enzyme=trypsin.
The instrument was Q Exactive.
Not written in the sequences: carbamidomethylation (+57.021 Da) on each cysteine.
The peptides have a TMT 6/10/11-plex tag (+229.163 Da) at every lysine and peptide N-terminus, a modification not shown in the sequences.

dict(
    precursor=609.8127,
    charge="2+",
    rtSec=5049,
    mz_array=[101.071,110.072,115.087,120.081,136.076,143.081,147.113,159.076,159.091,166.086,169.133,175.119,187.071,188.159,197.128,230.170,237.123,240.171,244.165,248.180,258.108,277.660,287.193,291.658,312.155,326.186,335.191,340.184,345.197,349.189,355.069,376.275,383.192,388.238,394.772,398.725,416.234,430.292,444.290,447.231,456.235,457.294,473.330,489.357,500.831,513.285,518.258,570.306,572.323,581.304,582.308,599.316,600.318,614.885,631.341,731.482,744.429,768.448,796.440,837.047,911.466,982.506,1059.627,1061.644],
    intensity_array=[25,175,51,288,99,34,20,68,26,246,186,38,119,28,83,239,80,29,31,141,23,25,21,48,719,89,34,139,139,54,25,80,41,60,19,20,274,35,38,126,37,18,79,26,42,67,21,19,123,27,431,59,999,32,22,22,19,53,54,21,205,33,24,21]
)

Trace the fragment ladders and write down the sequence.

From precursor m/z 609.8127 and charge 2+, the neutral mass comes to 1217.611 Da.

Stepping through the b ions from the N-terminus, beginning from a proton (1.007):
b1 345.197: +344.190 = D with the terminal +229.16
b2 416.234: +71.037 = A
b3 513.285: +97.051 = P
b4 600.318: +87.033 = S
b6 796.440: +196.122 = a gap, perhaps P + V
b7 911.466: +115.026 = D
b8 982.506: +71.040 = A
From the final b ion to the whole peptide (MH+ minus water): 218.10 = a gap, perhaps A + F

Together the steps give DAPS[gap 196.122]DA[gap 218.10], with each open stretch written as its mass.

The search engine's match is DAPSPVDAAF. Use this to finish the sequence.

The gap of 196.122 is PV, calculated 196.121.
The gap of 218.10 is AF, calculated 218.106.
The whole peptide comes to 1217.613 Da, against 1217.611 measured.

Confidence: 99%
What each peak is: 166.086 -> y1 | 237.123 -> y2 | 345.197 -> b1 | 416.234 -> b2 | 513.285 -> b3 | 600.318 -> b4 | 796.440 -> b6 | 911.466 -> b7 | 982.506 -> b8 | 582.308 -> b4-H2O | 388.238 -> a2 | 572.323 -> a4 | 768.448 -> a6 | 115.087 -> int(AA-CO) | 143.081 -> int(AA) | 159.076 -> int(DA-CO) | 169.133 -> int(PV-CO) | 187.071 -> int(DA) | 197.128 -> int(PV) | 258.108 -> int(DAA) | 312.155 -> int(PVD) | 383.192 -> int(PVDA) | 120.081 -> immonium F | 230.170 -> whole tag